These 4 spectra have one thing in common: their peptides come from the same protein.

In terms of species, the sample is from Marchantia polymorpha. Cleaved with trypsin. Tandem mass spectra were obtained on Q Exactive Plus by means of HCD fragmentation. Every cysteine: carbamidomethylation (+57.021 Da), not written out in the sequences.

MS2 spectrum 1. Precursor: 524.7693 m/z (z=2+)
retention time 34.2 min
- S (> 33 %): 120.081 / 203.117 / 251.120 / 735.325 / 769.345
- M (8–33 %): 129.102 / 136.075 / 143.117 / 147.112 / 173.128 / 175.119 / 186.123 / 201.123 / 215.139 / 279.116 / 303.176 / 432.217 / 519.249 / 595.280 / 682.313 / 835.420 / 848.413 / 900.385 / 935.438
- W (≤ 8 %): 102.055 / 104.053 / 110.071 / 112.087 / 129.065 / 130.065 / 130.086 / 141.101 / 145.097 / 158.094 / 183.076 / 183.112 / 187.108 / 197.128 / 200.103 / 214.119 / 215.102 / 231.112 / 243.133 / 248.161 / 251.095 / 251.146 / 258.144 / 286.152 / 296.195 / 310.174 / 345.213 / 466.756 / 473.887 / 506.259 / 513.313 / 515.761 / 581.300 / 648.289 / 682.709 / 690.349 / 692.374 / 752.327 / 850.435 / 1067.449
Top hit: ISISESEGAR (secure)
Fragment assignments: 102.055 (imm E) | 112.087 (imm R-NH3) | 158.094 (y1-NH3) | 173.128 (a2) | 175.119 (y1) | 183.112 (b2-H2O) | 201.123 (b2) | 251.120 (y5-H2O++) | 286.152 (y3-NH3) | 296.195 (b3-H2O) | 303.176 (y3) | 432.217 (y4) | 515.761 (p-H2O++) | 519.249 (y5) | 648.289 (y6) | 735.325 (y7) | 848.413 (y8) | 935.438 (y9)
Looks chimeric with: FMSSYEQR [z=2] - 279.116 (b2) | 595.280 (y4) | 682.313 (y5) | 769.345 (y6) | 900.385 (y7)

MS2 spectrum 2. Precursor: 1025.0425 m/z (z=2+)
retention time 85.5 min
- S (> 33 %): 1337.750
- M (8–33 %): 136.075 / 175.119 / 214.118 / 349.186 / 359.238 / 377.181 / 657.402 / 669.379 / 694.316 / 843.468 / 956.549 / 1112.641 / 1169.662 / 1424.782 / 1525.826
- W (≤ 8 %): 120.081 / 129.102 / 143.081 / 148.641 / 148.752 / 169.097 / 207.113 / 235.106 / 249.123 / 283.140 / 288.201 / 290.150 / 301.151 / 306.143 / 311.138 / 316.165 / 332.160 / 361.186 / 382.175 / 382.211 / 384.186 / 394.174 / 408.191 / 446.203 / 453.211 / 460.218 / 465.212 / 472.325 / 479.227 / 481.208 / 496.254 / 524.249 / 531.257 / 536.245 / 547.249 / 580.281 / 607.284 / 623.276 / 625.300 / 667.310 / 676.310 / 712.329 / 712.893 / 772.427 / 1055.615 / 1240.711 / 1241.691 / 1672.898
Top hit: AAAYFTSPAGGVIADNAIALR (secure)
Fragment assignments: 120.081 (imm F) | 136.075 (imm Y) | 143.081 (b2) | 169.097 (int PA) | 175.119 (y1) | 207.113 (int AY-CO) | 214.118 (b3) | 235.106 (int AY) | 249.123 (int FT) | 283.140 (int PAGG) | 288.201 (y2) | 306.143 (int AAY) | 311.138 (int YF) | 349.186 (a4) | 359.238 (y3) | 377.181 (b4) | 382.175 (int AYF) | 453.211 (int AAYF) | 472.325 (y4) | 496.254 (a5) | 524.249 (b5) | 607.284 (b6-H2O) | 625.300 (b6) | 657.402 (y6) | 669.379 (y14++) | 694.316 (b7-H2O) | 712.329 (b7) | 712.893 (y15++) | 772.427 (y7) | 843.468 (y8) | 956.549 (y9) | 1055.615 (y10) | 1112.641 (y11) | 1169.662 (y12) | 1337.750 (y14) | 1424.782 (y15) | 1525.826 (y16) | 1672.898 (y17)

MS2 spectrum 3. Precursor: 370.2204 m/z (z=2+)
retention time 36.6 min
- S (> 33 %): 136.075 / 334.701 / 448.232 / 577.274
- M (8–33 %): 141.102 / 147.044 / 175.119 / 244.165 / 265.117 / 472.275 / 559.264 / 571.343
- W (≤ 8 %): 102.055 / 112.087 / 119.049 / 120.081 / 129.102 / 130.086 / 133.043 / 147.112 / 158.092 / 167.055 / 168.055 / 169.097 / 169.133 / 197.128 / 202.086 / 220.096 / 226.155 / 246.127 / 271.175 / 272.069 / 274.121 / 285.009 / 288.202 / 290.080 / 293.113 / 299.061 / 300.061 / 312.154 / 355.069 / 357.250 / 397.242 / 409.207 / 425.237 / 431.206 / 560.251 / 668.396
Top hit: APVDLPK (secure)
Fragment assignments: 129.102 (y1-H2O) | 130.086 (y1-NH3) | 141.102 (a2) | 147.112 (y1) | 169.097 (b2) | 226.155 (y2-H2O) | 244.165 (y2) | 312.154 (int PVD) | 334.701 (y6++) | 357.250 (y3) | 425.237 (int PVDL) | 472.275 (y4) | 571.343 (y5) | 668.396 (y6)

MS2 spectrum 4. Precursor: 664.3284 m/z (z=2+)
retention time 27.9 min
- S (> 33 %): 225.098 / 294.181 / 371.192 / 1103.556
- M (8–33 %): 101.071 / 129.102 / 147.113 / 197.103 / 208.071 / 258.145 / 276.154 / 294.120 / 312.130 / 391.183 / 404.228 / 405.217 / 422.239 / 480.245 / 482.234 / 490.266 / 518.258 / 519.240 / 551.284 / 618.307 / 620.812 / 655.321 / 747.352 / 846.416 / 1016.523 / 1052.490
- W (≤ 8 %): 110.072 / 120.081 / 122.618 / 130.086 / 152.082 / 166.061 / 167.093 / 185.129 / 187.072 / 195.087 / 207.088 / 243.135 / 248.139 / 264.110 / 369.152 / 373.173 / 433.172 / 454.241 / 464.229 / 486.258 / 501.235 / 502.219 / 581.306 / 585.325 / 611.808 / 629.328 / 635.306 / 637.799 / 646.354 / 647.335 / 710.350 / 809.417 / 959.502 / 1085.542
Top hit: SHSGLVEVQDEK (secure)
Fragment assignments: 101.071 (imm Q) | 110.072 (imm H) | 129.102 (y1-H2O) | 130.086 (y1-NH3) | 147.113 (y1) | 197.103 (a2) | 207.088 (b2-H2O) | 225.098 (b2) | 258.145 (y2-H2O) | 276.154 (y2) | 294.120 (b3-H2O) | 312.130 (b3) | 369.152 (b4) | 373.173 (y3-H2O) | 391.183 (y3) | 454.241 (a5) | 464.229 (b5-H2O) | 482.234 (b5) | 501.235 (y4-H2O) | 502.219 (y4-NH3) | 519.240 (y4) | 581.306 (b6) | 611.808 (y11-H2O++) | 618.307 (y5) | 620.812 (y11++) | 655.321 (p-H2O++) | 710.350 (b7) | 747.352 (y6) | 809.417 (b8) | 846.416 (y7) | 959.502 (y8) | 1016.523 (y9) | 1052.490 (b10) | 1085.542 (y10-H2O) | 1103.556 (y10)

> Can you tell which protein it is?
HTH La-type RNA-binding domain-containing protein (AXG93_3932s1120, A0A176VHF9).

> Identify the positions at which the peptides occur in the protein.
APVDLPK (260-266), AAAYFTSPAGGVIADNAIALR (474-494), SHSGLVEVQDEK (553-564), ISISESEGAR (747-756).

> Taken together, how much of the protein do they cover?
Out of 1289 residues, 50; that is 4%.